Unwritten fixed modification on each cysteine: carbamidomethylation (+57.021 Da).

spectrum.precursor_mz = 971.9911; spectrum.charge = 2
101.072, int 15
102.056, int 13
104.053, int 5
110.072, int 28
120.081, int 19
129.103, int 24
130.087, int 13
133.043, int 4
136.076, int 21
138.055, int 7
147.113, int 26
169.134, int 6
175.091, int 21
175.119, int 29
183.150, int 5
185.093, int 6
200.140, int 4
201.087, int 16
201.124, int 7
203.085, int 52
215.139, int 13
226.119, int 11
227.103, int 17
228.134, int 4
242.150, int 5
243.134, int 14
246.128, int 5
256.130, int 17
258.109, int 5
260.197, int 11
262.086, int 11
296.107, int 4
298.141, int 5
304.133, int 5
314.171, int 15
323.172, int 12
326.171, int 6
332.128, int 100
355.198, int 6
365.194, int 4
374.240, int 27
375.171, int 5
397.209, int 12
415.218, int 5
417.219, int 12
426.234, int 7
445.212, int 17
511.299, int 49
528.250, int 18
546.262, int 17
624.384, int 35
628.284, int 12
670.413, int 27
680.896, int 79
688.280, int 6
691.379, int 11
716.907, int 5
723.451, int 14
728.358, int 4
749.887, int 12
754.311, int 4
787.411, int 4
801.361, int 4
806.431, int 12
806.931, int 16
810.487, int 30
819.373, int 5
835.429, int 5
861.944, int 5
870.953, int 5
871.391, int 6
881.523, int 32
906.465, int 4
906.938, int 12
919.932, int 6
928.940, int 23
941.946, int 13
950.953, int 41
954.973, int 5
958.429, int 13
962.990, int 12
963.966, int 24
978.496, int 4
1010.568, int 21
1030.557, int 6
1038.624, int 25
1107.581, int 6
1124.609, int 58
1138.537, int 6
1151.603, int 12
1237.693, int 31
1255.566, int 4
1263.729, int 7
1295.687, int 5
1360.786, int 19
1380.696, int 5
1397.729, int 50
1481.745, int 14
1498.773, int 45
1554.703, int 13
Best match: MAELTCLNEASVLHNLK
Certainty: near certain
Modifications: only the fixed ones | Theoretical neutral mass: 1941.9652 Da | Mass error: +1.2 ppm | Bonds covered: 16 of 16 | Stretches of unproven order: none
Identified fragments:
y1	147.113
y2	260.197
y3	374.240
y4	511.299
y5	624.384
y6	723.451
y7	810.487
y8	881.523
y9	1010.568
y10	1124.609
y11	1237.693
y12	1397.729
y13	1498.773
y13^2	749.887
y14^2	806.431
y15^2	870.953
y16^2	906.465
b2	203.085
b3	332.128
b4	445.212
b5	546.262
b7	819.373
y1-H2O	129.103
y1-NH3	130.087
y10-NH3	1107.581
y12-NH3	1380.696
y13-NH3	1481.745
y15-H2O^2	861.944
b5-H2O	528.250
b6-H2O	688.280
b7-H2O	801.361
a2	175.091
a3	304.133
a4	417.219
precursor-H2O^2	962.990
int LN-CO	200.140
int AE	201.087
int LT	215.139
int LN	228.134
int EL	243.134
int TC	262.086
int AEL	314.171
int LHN	365.194
int LTC	375.171
int AELT	415.218
Imm-E	102.056
Imm-M	104.053
Imm-H	110.072
Imm-C(cam)	133.043
y14^2 13C	806.931

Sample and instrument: The biological source of the sample is Homo sapiens. Fragmentation by HCD.